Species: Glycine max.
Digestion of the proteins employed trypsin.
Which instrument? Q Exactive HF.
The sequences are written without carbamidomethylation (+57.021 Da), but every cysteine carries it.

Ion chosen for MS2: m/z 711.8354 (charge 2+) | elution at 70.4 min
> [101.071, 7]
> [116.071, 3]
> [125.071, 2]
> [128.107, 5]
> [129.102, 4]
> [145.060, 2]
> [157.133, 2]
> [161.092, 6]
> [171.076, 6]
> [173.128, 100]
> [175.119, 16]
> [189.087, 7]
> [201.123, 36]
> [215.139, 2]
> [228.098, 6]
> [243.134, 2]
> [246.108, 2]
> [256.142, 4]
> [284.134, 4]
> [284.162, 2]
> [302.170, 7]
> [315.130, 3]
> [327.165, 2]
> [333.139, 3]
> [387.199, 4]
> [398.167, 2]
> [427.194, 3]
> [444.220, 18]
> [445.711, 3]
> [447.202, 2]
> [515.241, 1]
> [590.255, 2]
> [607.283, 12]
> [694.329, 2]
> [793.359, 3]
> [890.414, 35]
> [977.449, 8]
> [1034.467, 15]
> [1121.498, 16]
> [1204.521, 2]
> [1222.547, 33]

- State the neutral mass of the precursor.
  Computed: 1421.656 Da. Method: (m/z − 1.00728) × 2.

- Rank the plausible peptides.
  TVTSGSPWYGPDR
Match confidence: 0.99

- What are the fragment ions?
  {"int. SG": 145.060, "int. TS-CO": 161.092, "int. TS-H2O": 171.076, "a2": 173.128, "y1": 175.119, "int. TS": 189.087, "b2": 201.123, "int. TSG-H2O": 228.098, "int. TSG": 246.108, "b3-H2O": 284.162, "b3": 302.170, "int. TSGS": 333.139, "y3": 387.199, "y4-NH3": 427.194, "y4": 444.220, "y7 2+": 445.711, "int. PWY": 447.202, "b6-H2O": 515.241, "y5-NH3": 590.255, "y5": 607.283, "y6": 793.359, "y7": 890.414, "y8": 977.449, "y9": 1034.467, "y10": 1121.498, "y11": 1222.547}